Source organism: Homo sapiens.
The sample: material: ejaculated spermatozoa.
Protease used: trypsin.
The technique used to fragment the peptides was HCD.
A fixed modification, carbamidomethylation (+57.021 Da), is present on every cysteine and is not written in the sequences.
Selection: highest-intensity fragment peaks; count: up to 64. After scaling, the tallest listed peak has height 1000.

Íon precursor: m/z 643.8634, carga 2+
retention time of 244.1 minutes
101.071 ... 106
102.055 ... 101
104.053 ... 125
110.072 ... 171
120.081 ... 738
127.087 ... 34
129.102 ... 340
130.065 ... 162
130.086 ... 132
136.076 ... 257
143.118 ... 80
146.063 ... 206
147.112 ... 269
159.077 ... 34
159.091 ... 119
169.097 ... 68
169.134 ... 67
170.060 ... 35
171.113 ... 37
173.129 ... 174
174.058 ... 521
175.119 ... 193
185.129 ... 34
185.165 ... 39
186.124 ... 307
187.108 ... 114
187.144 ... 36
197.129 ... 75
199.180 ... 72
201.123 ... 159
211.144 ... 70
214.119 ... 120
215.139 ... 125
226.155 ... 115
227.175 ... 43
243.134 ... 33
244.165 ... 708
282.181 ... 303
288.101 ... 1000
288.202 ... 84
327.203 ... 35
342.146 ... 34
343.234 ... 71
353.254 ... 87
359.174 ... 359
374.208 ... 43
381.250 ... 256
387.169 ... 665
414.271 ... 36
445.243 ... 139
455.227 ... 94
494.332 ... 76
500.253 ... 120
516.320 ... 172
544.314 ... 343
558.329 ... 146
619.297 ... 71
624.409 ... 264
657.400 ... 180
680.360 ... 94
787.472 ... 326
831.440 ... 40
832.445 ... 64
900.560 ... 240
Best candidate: (ac)-MNVIYPLAVPK (99%)
Elemental formula: C61H99N13O15S
Calculated mass: 1285.7104 Da
Precursor mass error: +1.4 ppm
Cleavages seen: 9 of 10
Protein's organism: Homo sapiens
Precursor neutral mass: 1285.712 Da
Residues the ladder does not order: P6-L7
Fragment ions: 104.05 (M immonium), 129.10 (y1-H2O), 130.09 (y1-NH3), 136.08 (Y immonium), 143.12 (int. AV-CO), 146.06 (a1), 147.11 (y1), 169.13 (int. VP-CO), 171.11 (int. AV), 174.06 (b1), 185.13 (int. LA), 186.12 (int. NV-CO), 197.13 (int. VP), 211.14 (int. PL), 214.12 (int. NV), 226.16 (y2-H2O), 244.17 (y2), 282.18 (int. PLA), 288.10 (b2), 327.20 (int. NVI), 343.23 (y3), 359.17 (a3), 374.21 (int. IYP), 381.25 (int. PLAV), 387.17 (b3), 414.27 (y4), 445.24 (int. YPLA), 500.25 (b4), 624.41 (y6), 787.47 (y7), 900.56 (y8)